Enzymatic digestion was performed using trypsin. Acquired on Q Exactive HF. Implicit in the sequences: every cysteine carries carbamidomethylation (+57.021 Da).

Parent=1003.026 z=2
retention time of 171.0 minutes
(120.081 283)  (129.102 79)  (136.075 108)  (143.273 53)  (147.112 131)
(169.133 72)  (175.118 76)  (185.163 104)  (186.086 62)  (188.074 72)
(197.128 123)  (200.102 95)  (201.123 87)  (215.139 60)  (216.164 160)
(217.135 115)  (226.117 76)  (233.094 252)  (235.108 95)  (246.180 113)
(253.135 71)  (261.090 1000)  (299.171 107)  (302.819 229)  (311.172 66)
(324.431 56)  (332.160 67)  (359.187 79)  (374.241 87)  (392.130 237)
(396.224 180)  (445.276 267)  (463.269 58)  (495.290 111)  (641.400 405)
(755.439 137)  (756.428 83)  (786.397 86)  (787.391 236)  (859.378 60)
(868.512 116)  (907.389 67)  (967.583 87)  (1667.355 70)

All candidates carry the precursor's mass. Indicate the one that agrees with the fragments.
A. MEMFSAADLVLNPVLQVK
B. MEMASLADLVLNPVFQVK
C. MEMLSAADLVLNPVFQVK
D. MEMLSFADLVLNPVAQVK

D, i.e. MEMLSFADLVLNPVAQVK. b and y ions matched to peaks: 5 for A, 5 for B, 5 for C and 10 for D.

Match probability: 99%
Ion assignments: imm. F = 120.081; y1-H2O = 129.102; y1 = 147.112; int(PV-CO) = 169.133; int(PV) = 197.128; int(AQ) = 200.102; int(LS) = 201.123; a2 = 233.094; int(SF) = 235.108; y2 = 246.180; b2 = 261.090; int(VAQ) = 299.171; int(NPV) = 311.172; int(MLS) = 332.160; y3 = 374.241; b3 = 392.130; int(PVAQ) = 396.224; y4 = 445.276; int(PVAQV) = 495.290; y6 = 641.400; y7 = 755.439; y8 = 868.512; y9 = 967.583